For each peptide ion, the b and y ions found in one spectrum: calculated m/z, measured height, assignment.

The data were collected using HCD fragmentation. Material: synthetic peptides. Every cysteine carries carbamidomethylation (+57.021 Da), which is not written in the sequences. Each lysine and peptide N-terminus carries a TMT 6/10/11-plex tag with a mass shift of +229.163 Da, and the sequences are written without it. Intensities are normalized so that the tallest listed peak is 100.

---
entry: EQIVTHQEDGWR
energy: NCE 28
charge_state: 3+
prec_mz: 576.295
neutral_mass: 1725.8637
masses: [175.119,359.213,361.198,395.678,418.220,464.207,469.269,487.271,514.731,564.265,597.819,600.355,620.807,655.333,662.289,683.844,684.836,699.424,776.883,790.348,800.472,927.407,937.530,1028.454,1127.523]
heights: [22,7,3,5,84,100,48,53,48,12,31,95,2,63,71,16,6,57,7,90,69,29,8,29,4]
ann: ["y1","b1","y2","y6 2+","y3","y7 2+","b6 2+","b2","y8 2+","y9 2+","b8 2+","b3","y10 2+","b9 2+","y5","b10 2+","y11 2+","b4","b11 2+","y6","b5","y7","b6","y8","y9"]

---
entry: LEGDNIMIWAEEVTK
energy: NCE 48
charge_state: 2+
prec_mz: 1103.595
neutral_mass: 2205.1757
masses: [343.254,376.276,472.297,477.323,529.318,576.392,644.345,705.434,758.388,834.477,871.472,905.514,1002.513,1115.597]
heights: [41,22,32,18,10,7,94,3,100,2,38,1,21,4]
ann: ["b1","y1","b2","y2","b3","y3","b4","y4","b5","y5","b6","y6","b7","b8"]

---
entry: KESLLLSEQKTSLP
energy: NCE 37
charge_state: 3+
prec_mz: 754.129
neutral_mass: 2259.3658
masses: [116.071,229.155,294.218,358.739,402.255,458.797,515.339,571.881,587.428,615.397,679.918,743.948,774.492,902.551,922.577,973.100,1016.617,1029.671,1031.593,1118.625,1142.755,1231.710,1358.830]
heights: [24,4,3,16,29,67,100,59,5,60,21,13,8,6,5,5,9,12,4,12,7,5,3]
ann: ["y1","y2","b1 2+","b2 2+","b3 2+","b4 2+","b5 2+","b6 2+","b1","b7 2+","b8 2+","b9 2+","y5","y6","b10 2+","b11 2+","b12 2+","b5","y7","y8","b6","y9","b8"]

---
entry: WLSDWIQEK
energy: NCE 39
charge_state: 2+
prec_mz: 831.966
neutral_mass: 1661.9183
masses: [376.276,416.250,505.318,529.334,616.366,633.377,731.393,746.461,917.472,932.540,1030.556,1047.567,1134.599,1158.615,1247.683,1287.657]
heights: [62,83,35,38,24,52,100,23,27,31,15,7,16,7,10,4]
ann: ["y1","b1","y2","b2","b3","y3","b4","y4","b5","y5","b6","y6","y7","b7","y8","b8"]

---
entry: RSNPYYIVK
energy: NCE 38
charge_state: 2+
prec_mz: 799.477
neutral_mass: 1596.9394
masses: [376.276,386.271,473.303,475.344,505.766,562.309,587.346,588.428,611.843,751.492,847.462,914.555,1010.526,1011.608,1123.610,1125.651,1212.683,1222.678]
heights: [100,22,8,45,10,9,17,20,8,19,4,5,13,24,11,6,10,18]
ann: ["y1","b1","b2","y2","b6 2+","b7 2+","b3","y3","b8 2+","y4","b5","y5","b6","y6","b7","y7","y8","b8"]

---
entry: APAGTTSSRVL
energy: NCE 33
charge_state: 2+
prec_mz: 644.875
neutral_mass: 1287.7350
masses: [231.170,301.207,398.260,469.297,474.303,494.775,526.319,529.793,561.336,579.327,627.366,662.383,728.414,815.446,820.452,891.489,902.478,988.542]
heights: [6,100,2,4,1,9,2,39,2,13,6,3,5,3,4,3,2,54]
ann: ["y2","b1","b2","b3","y4","y10 2+","b4","b9 2+","y5","b10 2+","b5","y6","b6","b7","y8","y9","b8","y10"]

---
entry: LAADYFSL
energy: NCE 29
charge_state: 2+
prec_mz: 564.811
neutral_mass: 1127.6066
masses: [132.102,219.134,343.254,366.202,414.291,485.328,600.355,763.419,910.487,997.519]
heights: [13,46,3,1,1,5,58,100,44,8]
ann: ["y1","y2","b1","y3","b2","b3","b4","b5","b6","b7"]

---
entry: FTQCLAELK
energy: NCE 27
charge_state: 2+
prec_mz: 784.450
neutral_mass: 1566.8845
masses: [376.276,377.239,478.286,489.360,606.345,618.402,689.440,766.376,802.524,879.460,950.497,962.554,1079.539,1090.613,1191.661,1192.623]
heights: [100,86,46,95,37,45,66,38,36,49,27,27,70,26,45,42]
ann: ["y1","b1","b2","y2","b3","y3","y4","b4","y5","b5","b6","y6","b7","y7","y8","b8"]

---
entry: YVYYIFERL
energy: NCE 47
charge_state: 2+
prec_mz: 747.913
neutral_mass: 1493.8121
masses: [132.102,288.203,339.203,393.234,417.246,492.302,564.314,655.365,677.398,818.429,840.461,931.513,1003.525,1102.593]
heights: [2,24,2,96,4,87,14,100,4,38,3,5,2,2]
ann: ["y1","y2","y5 2+","b1","y3","b2","y4","b3","y5","b4","y6","b5","y7","y8"]

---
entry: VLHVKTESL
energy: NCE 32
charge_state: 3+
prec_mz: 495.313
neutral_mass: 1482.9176
masses: [110.071,132.102,219.134,290.194,329.239,339.729,442.323,449.224,518.358,568.881,579.382,633.403,676.919,678.450,806.482,905.551]
heights: [57,14,29,100,24,20,94,4,50,6,65,20,5,3,39,20]
ann: ["imm H","y1","y2","b3 2+","b1","b4 2+","b2","y4","b5 2+","b6 2+","b3","b7 2+","b8 2+","b4","y5","y6"]